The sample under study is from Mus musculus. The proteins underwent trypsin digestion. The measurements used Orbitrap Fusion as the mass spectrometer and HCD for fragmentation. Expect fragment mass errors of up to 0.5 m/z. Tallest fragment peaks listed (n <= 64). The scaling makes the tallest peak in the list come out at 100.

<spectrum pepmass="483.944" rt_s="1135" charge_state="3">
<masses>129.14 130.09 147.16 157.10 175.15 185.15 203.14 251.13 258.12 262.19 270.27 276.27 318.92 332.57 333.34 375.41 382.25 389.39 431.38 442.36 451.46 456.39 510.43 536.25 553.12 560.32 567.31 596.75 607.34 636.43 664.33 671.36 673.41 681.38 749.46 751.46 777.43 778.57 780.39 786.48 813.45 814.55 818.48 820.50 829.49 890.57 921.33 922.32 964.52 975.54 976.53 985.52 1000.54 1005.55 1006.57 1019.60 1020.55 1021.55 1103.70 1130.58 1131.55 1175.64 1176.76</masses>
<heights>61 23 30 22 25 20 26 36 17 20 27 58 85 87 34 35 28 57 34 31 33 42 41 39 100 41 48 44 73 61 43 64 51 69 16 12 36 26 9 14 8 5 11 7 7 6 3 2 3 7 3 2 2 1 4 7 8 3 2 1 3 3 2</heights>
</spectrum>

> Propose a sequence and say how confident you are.
HREQLLIEVGQK (confident, 99%)

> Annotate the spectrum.
147.16 [y1], 431.38 [y4], 560.32 [y5], 673.41 [y6], 786.48 [y7], 664.33 [b5], 777.43 [b6], 389.39 [b6++], 890.57 [b7], 1019.60 [b8], 510.43 [b8++], 1175.64 [b10], 129.14 [y1-H2O], 258.12 [y2-NH3], 203.14 [b3-H2O++], 749.46 [a6], 276.27 [b4++ or b2-H2O], 1176.76 [b10 isotope]

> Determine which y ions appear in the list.
y1, y4, y5, y6 and y7.

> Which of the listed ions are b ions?
b5, b6, b7, b8 and b10.